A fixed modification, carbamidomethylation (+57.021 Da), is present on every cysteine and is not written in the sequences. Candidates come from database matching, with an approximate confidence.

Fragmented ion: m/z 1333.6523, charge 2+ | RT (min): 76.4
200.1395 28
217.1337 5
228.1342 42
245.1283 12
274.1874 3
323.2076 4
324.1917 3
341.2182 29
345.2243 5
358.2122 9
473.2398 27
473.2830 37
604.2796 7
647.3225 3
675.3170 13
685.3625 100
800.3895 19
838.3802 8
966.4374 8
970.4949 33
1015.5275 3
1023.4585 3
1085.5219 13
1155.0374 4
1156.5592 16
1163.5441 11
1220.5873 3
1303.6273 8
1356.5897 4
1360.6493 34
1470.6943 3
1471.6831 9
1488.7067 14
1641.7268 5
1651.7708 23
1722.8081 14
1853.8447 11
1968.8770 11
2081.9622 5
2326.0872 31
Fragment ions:
* 274.19 = y_2 +VR
* 345.22 = y_3 +A
* 473.28 = y_5 +GA
* 685.36 = y_7 +PD
* 800.39 = y_8 +D
* 970.49 = y_10 +GI
* 1085.52 = y_11 +D
* 1156.56 = y_12 +A
* 1303.63 = y_13 +F
* 1360.65 = y_14 +G
* 1488.71 = y_15 +Q
* 1651.77 = y_16 +Y
* 1722.81 = y_17 +A
* 1853.84 = y_18 +M
* 1968.88 = y_19 +D
* 2081.96 = y_20 +L
* 2326.09 = y_22 +PF
* 1163.54 = y_22^2+
* 228.13 = b_2 +NL
* 341.22 = b_3 +I
* 1015.53 = b_9
* 1470.69 = y_15-H2O
* 1471.68 = y_15-NH3
* 1155.04 = y_22-NH3^2+
* 323.21 = b_3-H2O
* 324.19 = b_3-NH3
* 200.14 = a_2
* 217.13 = internal PF-CO
* 245.13 = internal PF
* 358.21 = internal IPF
* 473.24 = internal PFLD
* 604.28 = internal PFLDM
* 675.32 = internal PFLDMA
Best hit: NLIPFLDMAYQGFADGIDPDGAAVR
Certainty: 99%
Competing matches: none
Modified residues: none
Chemical formula: C120H180N30O37S
Calculated monoisotopic mass: 2665.2846 Da
Intensity explained: 94%
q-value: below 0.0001
From protein: Aminotransferase (tyrB1, Q0KCH9)
Measured neutral mass: 2665.290 Da
Order taken from the database: N1-L2, P4-F5, G16-I17, P19-D20, G21-A22, V24-R25

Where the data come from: The sample was sourced from Cupriavidus necator H16. Cleaved with trypsin. MS instrument: Q Exactive HF | fragmentation: HCD.